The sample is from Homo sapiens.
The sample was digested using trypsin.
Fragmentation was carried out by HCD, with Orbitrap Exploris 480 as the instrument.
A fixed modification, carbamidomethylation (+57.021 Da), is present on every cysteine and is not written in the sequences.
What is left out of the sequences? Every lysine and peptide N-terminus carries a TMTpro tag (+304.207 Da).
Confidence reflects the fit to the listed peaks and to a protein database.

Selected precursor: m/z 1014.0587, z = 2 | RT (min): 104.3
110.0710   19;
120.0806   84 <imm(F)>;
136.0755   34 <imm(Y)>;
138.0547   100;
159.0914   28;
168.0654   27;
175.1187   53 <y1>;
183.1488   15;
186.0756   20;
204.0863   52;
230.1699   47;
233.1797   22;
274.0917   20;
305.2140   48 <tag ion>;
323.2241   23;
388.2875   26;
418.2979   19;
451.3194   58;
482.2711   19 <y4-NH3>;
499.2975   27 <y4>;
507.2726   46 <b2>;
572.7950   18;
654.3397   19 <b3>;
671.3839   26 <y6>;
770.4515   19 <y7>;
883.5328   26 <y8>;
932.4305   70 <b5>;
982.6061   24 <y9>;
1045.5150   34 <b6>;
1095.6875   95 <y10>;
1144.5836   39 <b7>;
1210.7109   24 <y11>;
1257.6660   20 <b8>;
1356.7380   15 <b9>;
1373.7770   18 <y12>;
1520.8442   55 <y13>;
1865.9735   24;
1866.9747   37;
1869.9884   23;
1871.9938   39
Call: SDFYDIVLVATPLNR [99%]
Mods: only the fixed ones
Elemental formula: C87[13C]7H148N20[15N]2O27
Monoisotopic mass: 2026.1060 Da
Bonds covered: 10 of 14
Species: Homo sapiens
Measured neutral mass: 2026.103 Da
Order not shown by the fragments: S1-D2, A10-T11, P12-N14